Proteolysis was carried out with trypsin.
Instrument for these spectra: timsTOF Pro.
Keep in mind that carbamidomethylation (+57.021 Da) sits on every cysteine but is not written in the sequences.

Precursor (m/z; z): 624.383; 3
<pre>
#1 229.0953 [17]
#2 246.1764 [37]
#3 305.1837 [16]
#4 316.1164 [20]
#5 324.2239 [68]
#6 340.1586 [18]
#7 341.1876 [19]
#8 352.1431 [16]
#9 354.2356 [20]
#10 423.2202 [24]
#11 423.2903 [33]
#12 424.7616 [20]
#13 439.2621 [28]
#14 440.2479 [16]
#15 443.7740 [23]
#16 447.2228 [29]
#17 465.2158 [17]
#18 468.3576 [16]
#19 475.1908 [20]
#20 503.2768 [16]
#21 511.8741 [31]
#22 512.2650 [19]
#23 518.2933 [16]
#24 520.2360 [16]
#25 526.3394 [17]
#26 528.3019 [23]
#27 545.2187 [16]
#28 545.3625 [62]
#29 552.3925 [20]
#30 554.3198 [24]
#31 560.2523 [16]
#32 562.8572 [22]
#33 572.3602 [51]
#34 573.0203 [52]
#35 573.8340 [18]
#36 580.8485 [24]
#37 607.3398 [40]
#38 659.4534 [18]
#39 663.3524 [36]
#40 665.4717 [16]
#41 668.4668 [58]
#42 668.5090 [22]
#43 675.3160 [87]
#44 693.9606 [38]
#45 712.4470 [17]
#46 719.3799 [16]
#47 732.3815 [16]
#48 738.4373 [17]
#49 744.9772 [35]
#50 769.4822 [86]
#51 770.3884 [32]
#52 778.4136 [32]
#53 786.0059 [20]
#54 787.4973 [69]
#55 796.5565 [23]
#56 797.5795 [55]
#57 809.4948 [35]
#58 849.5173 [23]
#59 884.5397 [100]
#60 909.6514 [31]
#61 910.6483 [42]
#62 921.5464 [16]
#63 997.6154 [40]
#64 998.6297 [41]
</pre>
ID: GVPMTYSLLLKPILVVK (prob. 0.90)
Molecular formula: C90H155N19O21S
Calculated mass: 1870.1366 Da
Intensity explained: 12%
Neutral mass: 1870.127 Da
Ion assignments: y2 = 246.1764, y9++ = 511.8741, y6 = 668.4668, y7 = 796.5565, y14++ = 809.4948, y15-NH3++ = 849.5173, y8 = 909.6514